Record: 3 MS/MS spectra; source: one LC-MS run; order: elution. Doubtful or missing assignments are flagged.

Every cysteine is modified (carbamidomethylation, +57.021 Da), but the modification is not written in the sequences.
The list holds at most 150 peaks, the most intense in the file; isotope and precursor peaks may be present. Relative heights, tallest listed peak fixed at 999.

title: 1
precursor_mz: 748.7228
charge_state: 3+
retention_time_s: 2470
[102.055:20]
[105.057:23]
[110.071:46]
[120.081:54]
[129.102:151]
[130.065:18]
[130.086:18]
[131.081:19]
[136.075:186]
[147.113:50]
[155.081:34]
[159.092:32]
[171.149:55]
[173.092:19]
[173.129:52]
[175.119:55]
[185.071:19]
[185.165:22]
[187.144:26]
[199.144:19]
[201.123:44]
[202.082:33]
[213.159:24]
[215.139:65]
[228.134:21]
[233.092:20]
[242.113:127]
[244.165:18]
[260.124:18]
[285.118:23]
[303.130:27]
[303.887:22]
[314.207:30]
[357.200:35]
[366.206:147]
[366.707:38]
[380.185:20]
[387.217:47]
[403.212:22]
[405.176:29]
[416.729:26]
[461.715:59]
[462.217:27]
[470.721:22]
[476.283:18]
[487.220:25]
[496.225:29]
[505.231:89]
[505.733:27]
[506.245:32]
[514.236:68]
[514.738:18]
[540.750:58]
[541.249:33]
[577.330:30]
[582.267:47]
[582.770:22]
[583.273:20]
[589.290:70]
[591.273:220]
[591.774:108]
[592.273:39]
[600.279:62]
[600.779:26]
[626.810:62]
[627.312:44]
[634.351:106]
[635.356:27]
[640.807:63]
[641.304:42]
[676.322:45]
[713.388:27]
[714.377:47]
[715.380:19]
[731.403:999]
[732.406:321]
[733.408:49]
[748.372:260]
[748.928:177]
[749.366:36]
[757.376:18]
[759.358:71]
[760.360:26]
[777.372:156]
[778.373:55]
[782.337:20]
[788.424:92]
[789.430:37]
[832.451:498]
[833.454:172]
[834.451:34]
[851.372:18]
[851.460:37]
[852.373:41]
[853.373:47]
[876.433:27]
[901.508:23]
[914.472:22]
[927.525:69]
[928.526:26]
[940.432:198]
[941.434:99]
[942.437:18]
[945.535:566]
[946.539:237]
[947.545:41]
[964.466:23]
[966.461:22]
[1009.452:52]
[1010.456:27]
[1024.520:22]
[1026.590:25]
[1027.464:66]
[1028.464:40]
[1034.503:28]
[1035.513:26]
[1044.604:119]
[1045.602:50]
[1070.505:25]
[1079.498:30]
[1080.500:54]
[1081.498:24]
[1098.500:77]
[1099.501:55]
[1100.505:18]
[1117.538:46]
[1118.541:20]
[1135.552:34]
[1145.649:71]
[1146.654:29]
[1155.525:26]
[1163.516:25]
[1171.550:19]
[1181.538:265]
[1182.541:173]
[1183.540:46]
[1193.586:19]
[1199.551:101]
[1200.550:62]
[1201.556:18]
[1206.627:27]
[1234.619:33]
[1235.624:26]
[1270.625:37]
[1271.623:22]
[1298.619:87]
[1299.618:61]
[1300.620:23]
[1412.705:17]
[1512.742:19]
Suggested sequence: RM[Oxidation]VWSTYSATVLTPGTTVTR picked at isotope +1
Estimated probability: 65%
Other candidates: RMVW[Oxidation]STYSATVLTPGTTVTR picked at isotope +1, 35%
Taxon: Homo sapiens
What each peak is under the best match:
mz,ion
136.075,Imm-Y
155.081,internal PG
159.092,Imm-W
173.092,internal AT
173.129,internal TV-28
175.119,y1
185.165,internal VL-28
187.144,internal LT-28
201.123,internal TV
213.159,internal VL
215.139,internal LT
242.113,internal SAT-18
260.124,internal SAT
314.207,internal TVL
357.200,y7-18^2+
366.206,y7^2+
366.707,y7^2+ 13C
380.185,b6-18^2+
403.212,b3
416.729,y8^2+
461.715,b7-18^2+
462.217,b7-18^2+ 13C
470.721,b7^2+
476.283,y4
505.231,b8-18^2+
505.733,b8-18^2+ 13C
514.236,b8^2+
514.738,b8^2+ 13C
540.750,b9-18^2+
541.249,b9-18^2+ 13C
577.330,y5
589.290,b4
591.273,b10-18^2+
591.774,b10-18^2+ 13C
592.273,b10-18^2+ 13C2
600.279,b10^2+
600.779,b10^2+ 13C
634.351,y6
635.356,y6 13C
640.807,b11-18^2+
641.304,b11-18^2+ 13C
676.322,b5
713.388,y7-18
714.377,y7-17
715.380,y7-17 13C
731.403,y7
732.406,y7 13C
733.408,y7 13C2
759.358,b6-18
760.360,b6-18 13C
777.372,b6
778.373,b6 13C
832.451,y8
833.454,y8 13C
834.451,y8 13C2
876.433,b7-64
927.525,y9-18
928.526,y9-18 13C
940.432,b7
941.434,b7 13C
942.437,b7 13C2
945.535,y9
946.539,y9 13C
947.545,y9 13C2
1009.452,b8-18
1010.456,b8-18 13C
1026.590,y10-18
1027.464,b8
1028.464,b8 13C
1034.503,b9-64
1035.513,b9-64 13C
1044.604,y10
1045.602,y10 13C
1070.505,a9
1080.500,b9-18
1081.498,b9-18 13C
1098.500,b9
1099.501,b9 13C
1100.505,b9 13C2
1135.552,b10-64
1145.649,y11
1146.654,y11 13C
1171.550,a10
1181.538,b10-18
1182.541,b10-18 13C
1183.540,b10-18 13C2
1199.551,b10
1200.550,b10 13C
1201.556,b10 13C2
1234.619,b11-64
1235.624,b11-64 13C
1270.625,a11
1271.623,a11 13C
1298.619,b11
1299.618,b11 13C
1300.620,b11 13C2
1512.742,b13

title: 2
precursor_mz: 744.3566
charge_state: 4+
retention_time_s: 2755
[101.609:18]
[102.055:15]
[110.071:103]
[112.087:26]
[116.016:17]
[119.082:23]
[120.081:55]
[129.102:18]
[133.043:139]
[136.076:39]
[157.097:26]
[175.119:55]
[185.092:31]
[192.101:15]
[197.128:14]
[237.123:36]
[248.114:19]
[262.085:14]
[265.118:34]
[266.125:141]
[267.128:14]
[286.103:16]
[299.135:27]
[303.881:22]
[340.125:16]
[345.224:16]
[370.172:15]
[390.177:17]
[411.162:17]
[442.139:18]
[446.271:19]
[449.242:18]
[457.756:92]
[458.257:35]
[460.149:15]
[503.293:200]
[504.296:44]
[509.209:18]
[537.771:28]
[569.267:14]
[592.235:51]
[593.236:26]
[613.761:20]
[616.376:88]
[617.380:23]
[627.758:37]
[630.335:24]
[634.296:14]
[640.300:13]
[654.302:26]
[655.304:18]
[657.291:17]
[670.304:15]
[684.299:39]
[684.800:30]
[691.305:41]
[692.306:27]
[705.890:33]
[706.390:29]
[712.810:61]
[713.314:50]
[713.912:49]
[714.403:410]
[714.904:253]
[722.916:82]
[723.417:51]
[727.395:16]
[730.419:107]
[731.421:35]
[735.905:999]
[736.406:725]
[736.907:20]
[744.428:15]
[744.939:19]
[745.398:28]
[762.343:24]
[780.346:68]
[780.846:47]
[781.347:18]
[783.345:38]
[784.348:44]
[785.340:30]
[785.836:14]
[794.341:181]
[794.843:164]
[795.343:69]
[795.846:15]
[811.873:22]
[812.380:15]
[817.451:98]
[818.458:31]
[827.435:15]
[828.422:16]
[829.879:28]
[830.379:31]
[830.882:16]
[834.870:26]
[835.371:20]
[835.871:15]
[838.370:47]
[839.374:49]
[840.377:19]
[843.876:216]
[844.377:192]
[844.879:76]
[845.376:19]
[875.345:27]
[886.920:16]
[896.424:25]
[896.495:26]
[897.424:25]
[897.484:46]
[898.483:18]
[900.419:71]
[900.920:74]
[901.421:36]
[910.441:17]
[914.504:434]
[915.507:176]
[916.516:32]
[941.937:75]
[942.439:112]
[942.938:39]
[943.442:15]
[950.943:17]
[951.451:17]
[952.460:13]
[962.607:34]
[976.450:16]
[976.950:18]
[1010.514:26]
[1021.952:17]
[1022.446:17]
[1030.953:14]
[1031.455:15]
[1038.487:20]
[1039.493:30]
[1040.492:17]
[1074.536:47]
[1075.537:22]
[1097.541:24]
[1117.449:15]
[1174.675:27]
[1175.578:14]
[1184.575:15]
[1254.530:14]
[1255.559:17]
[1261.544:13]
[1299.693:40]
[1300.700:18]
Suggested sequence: AGHPFM[Oxidation]W[Dioxidation]NQHLGYVLTCPSNLGTGLR
Estimated probability: 85%
Elemental formula: C131H196N38O38S2
Taxon: Homo sapiens
What each peak is:
mz,ion
110.071,Imm-H
112.087,Imm-R-17
120.081,Imm-F
133.043,Imm-C(cam)
136.076,Imm-Y
157.097,internal PS-28
175.119,y1
185.092,internal PS
248.114,b3-18
262.085,internal TC
266.125,b3
267.128,b3 13C
299.135,internal PSN
345.224,y3
446.271,y4
449.242,y9-17^2+
457.756,y9^2+
458.257,y9^2+ 13C
503.293,y5
504.296,y5 13C
537.771,y10^2+
616.376,y6
617.380,y6 13C
627.758,b10^2+
634.296,b16^3+
684.299,b11^2+
684.800,b11^2+ 13C
712.810,b12^2+
713.314,b12^2+ 13C
730.419,y7
731.421,y7 13C
785.340,b13-18^2+
785.836,b13-18^2+ 13C
794.341,b13^2+
794.843,b13^2+ 13C
795.343,b13^2+ 13C2
795.846,b13^2+ 13C3
817.451,y8
818.458,y8 13C
834.870,b14-18^2+
835.371,b14-18^2+ 13C
835.871,b14-18^2+ 13C2
843.876,b14^2+
844.377,b14^2+ 13C
844.879,b14^2+ 13C2
845.376,b14^2+ 13C3
875.345,b7
896.495,y9-18
897.484,y9-17
898.483,y9-17 13C
900.419,b15^2+
900.920,b15^2+ 13C
901.421,b15^2+ 13C2
914.504,y9
915.507,y9 13C
916.516,y9 13C2
941.937,b16-18^2+
942.439,b16-18^2+ 13C
942.938,b16-18^2+ 13C2
943.442,b16-18^2+ 13C3
950.943,b16^2+
951.451,b16^2+ 13C
1021.952,b17-18^2+
1022.446,b17-18^2+ 13C
1030.953,b17^2+
1031.455,b17^2+ 13C
1074.536,y10
1075.537,y10 13C
1117.449,b9
1175.578,y11

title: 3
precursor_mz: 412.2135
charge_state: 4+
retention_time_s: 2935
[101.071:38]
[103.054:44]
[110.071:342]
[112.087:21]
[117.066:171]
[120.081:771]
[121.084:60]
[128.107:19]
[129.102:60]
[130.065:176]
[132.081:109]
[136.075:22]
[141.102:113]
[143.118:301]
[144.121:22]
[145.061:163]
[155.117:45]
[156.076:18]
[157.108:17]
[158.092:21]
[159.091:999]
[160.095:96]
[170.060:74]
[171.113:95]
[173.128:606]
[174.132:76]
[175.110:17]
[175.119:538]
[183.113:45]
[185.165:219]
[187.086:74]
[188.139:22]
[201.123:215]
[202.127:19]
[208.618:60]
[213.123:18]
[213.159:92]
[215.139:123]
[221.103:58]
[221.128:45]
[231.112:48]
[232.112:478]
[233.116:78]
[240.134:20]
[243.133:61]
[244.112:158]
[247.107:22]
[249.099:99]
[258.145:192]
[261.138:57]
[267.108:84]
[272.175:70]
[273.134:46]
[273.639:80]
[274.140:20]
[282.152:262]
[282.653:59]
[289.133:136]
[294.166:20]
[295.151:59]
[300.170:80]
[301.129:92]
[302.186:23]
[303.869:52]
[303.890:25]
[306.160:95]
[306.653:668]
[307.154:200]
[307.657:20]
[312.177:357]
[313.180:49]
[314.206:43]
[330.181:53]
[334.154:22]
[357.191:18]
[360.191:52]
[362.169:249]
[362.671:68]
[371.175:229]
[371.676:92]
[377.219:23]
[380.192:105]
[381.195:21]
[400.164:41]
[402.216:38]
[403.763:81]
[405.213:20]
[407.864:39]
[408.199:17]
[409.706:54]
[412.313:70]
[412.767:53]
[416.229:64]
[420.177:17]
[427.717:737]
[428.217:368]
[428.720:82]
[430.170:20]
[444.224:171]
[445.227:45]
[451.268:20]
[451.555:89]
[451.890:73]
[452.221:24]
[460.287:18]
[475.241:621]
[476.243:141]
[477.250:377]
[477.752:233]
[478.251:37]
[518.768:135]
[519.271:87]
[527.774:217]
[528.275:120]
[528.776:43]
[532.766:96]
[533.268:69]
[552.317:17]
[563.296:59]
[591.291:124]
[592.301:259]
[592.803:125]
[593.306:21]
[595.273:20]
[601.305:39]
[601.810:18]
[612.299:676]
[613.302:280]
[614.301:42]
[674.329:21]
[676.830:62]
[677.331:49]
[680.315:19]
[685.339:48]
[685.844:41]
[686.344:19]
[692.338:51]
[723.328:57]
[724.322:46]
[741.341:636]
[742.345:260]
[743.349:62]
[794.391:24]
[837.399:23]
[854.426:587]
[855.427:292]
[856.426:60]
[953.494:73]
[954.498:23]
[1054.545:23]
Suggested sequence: SGLWFTVLEHYHR picked at isotope +1
Estimated probability: 99%
Elemental formula: C78H109N21O19
Taxon: Homo sapiens
What each peak is:
mz,ion
110.071,Imm-H
112.087,Imm-R-17
117.066,a2
120.081,Imm-F
121.084,Imm-F 13C
136.075,Imm-Y
143.118,internal GL-28
144.121,internal GL-28 13C
145.061,b2
157.108,y1-18
158.092,y1-17
159.091,Imm-W
160.095,Imm-W 13C
171.113,internal GL
173.128,internal TV-28
174.132,internal TV-28 13C
175.119,y1
183.113,internal TV-18
185.165,internal VL-28
201.123,internal TV
202.127,internal TV 13C
213.159,internal VL
215.139,internal LE-28
240.134,b3-18
243.133,internal LE
249.099,internal EH-18
258.145,b3
267.108,internal EH
272.175,internal LW-28
273.134,internal HY-28
274.140,internal HY-28 13C
294.166,y2-18
295.151,y2-17
300.170,internal LW
301.129,internal HY
306.160,internal WF-28
306.653,y4^2+
307.154,y4^2+ 13C
307.657,y4^2+ 13C2
312.177,y2
313.180,y2 13C
314.206,internal TVL
334.154,internal WF
357.191,internal GLW
362.169,y5-18^2+
362.671,y5-18^2+ 13C
371.175,y5^2+
371.676,y5^2+ 13C
380.192,internal LEH
381.195,internal LEH 13C
416.229,a4
427.717,y6^2+
428.217,y6^2+ 13C
428.720,y6^2+ 13C2
430.170,internal EHY
444.224,b4
445.227,b4 13C
475.241,y3
476.243,y3 13C
477.250,y7^2+
477.752,y7^2+ 13C
478.251,y7^2+ 13C2
518.768,y8-18^2+
519.271,y8-18^2+ 13C
527.774,y8^2+
528.275,y8^2+ 13C
528.776,y8^2+ 13C2
563.296,a5
591.291,b5
592.301,y9-18^2+
592.803,y9-18^2+ 13C
593.306,y9-18^2+ 13C2
595.273,y4-17
601.305,y9^2+
601.810,y9^2+ 13C
612.299,y4
613.302,y4 13C
614.301,y4 13C2
674.329,b6-18
685.339,y10-18^2+
685.844,y10-18^2+ 13C
686.344,y10-18^2+ 13C2
692.338,b6
723.328,y5-18
724.322,y5-17
741.341,y5
742.345,y5 13C
743.349,y5 13C2
837.399,y6-17
854.426,y6
855.427,y6 13C
856.426,y6 13C2
953.494,y7
954.498,y7 13C
1054.545,y8

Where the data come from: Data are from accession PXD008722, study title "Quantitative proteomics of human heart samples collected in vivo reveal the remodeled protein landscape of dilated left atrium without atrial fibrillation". Species of origin: Homo sapiens. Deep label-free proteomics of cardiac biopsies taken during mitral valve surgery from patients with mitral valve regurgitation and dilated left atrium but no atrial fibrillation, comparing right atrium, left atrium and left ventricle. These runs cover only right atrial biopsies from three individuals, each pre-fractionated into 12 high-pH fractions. Sample details: material: right atrium biopsy; clinical group: mitral valve regurgitation; fraction: 6. The digesting enzyme was trypsin. Mass spectrometer: Q Exactive. Fragmentation method: HCD.